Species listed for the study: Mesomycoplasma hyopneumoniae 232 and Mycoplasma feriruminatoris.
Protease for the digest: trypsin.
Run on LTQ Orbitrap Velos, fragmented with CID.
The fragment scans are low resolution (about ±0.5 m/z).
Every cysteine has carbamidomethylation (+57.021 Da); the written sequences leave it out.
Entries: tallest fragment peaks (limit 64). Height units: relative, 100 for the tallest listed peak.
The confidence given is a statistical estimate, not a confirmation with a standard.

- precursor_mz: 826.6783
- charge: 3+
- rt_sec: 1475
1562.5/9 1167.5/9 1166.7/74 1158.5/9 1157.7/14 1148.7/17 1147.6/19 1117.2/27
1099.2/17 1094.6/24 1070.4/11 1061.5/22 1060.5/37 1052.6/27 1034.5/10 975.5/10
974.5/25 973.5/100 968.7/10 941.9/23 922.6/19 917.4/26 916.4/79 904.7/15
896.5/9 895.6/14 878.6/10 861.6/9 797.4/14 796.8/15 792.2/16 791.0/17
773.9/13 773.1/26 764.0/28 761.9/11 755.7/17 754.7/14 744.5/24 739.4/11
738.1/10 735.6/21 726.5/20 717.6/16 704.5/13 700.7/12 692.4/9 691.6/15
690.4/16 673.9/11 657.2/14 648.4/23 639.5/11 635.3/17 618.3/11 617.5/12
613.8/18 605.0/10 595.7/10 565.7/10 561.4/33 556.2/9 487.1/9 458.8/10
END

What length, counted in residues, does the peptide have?
26 residues.

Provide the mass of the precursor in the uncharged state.
Mass (neutral) 2477.013 Da, computed as (m/z − 1.00728) × 3.

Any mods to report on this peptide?
Negative.

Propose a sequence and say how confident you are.
TGSSSSQSSSSSSSSSSGPEEGEEVK 99%

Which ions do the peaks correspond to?
458.8 (y8++), 561.4 (y5), 613.8 (b14-H2O++), 635.3 (b7), 690.4 (y6), 744.5 (b17-H2O++), 773.1 (b18-H2O++), 916.4 (y8), 917.4 (y8 isotope), 922.6 (y19++), 973.5 (y9), 974.5 (y9 isotope), 1052.6 (b23++), 1060.5 (y10), 1061.5 (y10 isotope), 1070.4 (b12), 1117.2 (y23++ or b24++), 1147.6 (y11), 1148.7 (y11 isotope), 1157.7 (b25-H2O++ or b13), 1166.7 (b25++), 1562.5 (b18)

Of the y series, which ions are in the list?
y5, y6, y8, y9, y10, y11 and y19.

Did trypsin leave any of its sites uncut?
No.